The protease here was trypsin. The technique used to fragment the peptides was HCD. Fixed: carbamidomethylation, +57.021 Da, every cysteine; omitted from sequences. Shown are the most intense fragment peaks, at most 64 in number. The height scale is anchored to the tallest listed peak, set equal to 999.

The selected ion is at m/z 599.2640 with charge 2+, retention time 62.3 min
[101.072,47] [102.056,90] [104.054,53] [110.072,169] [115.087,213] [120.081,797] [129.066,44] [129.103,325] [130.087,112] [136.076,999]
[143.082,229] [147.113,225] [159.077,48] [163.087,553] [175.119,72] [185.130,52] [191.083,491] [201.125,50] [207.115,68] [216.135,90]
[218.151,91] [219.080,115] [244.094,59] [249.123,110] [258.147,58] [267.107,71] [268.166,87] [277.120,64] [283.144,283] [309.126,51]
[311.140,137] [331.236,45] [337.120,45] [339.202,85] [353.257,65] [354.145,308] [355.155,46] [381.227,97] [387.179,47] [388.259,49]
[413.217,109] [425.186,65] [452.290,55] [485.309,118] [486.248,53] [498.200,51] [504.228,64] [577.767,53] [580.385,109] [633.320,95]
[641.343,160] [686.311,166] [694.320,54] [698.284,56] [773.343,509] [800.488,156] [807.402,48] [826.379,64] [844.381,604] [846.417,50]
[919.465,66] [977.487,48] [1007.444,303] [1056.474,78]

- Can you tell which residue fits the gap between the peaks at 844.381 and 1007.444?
  The residue mass of tyrosine (Y) is 163.063, which matches the gap of 163.063.

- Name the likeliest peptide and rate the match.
  1) [Carbamyl]-FYASSGEHEK, probability 0.99

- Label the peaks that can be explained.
  immonium Y: 136.076
immonium F: 120.081
y8: 844.381
a1: 163.087
y7: 773.343
b1: 191.083
y1-H2O: 129.103
b2: 354.145
y9: 1007.444
y1: 147.113
immonium H: 110.072
y6: 686.311
y1-NH3: 130.087
y3: 413.217
immonium E: 102.056
internal EH: 267.107
b3: 425.186
y9²⁺: 504.228
y8-H2O: 826.379
y2-H2O: 258.147
internal AS: 159.077
y7²⁺: 387.179